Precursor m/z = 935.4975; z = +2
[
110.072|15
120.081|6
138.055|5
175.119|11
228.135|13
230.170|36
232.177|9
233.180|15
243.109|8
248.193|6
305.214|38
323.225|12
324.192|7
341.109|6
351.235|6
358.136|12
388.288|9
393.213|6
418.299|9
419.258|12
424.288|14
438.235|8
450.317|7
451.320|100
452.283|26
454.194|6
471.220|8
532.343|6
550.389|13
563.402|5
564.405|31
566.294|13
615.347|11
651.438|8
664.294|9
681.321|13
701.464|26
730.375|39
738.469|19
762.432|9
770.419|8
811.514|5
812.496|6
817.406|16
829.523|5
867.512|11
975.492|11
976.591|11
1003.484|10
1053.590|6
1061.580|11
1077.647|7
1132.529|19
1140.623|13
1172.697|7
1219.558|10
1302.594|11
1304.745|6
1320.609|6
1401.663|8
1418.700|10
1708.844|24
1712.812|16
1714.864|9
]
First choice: [TMTpro]-FYDSWESTVK[TMTpro] - very strong, 99%
PTMs: a TMTpro tag on the N-terminus and a TMTpro tag on K10 | Elemental formula: C75[13C]14H130N14[15N]4O25 | Theoretical neutral mass: 1868.9806 Da | Explained intensity: 46% | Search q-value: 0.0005 | Protein: Serine/threonine-protein kinase WNK1 (WNK1, Q9H4A3) | Position in protein: 283-292 | Stretches of unproven order: none
Labelled peaks: imm F (120.081) | tag ion (305.214) | a1 (424.288) | y1 (451.320) | b1 (452.283) | y2 (550.389) | b2 (615.347) | y3 (651.438) | b3 (730.375) | y4 (738.469) | b4 (817.406) | y5 (867.512) | a5 (975.492) | b5 (1003.484) | y6 (1053.590) | b6 (1132.529) | y7 (1140.623) | b7 (1219.558) | b8-H2O (1302.594) | b8 (1320.609) | b9-H2O (1401.663)

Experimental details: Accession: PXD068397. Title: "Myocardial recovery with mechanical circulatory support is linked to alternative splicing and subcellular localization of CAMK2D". The sample material stems from Homo sapiens. Heart tissue reduced/alkylated (TCEP, chloroacetamide), SP3 Lys-C/trypsin digestion, TiO2 then Fe-NTA phosphopeptide enrichment, TMTpro labelling, high-pH reversed-phase fractionation into 12 fractions, nanoLC C18 on Q Exactive HF-X, DDA top15 HCD. Proteolysis was carried out with trypsin. The mass spectrometer was Q Exactive HF-X. These are deconvoluted peaks, so an ion of higher charge, the precursor included, can appear at its 1+ m/z.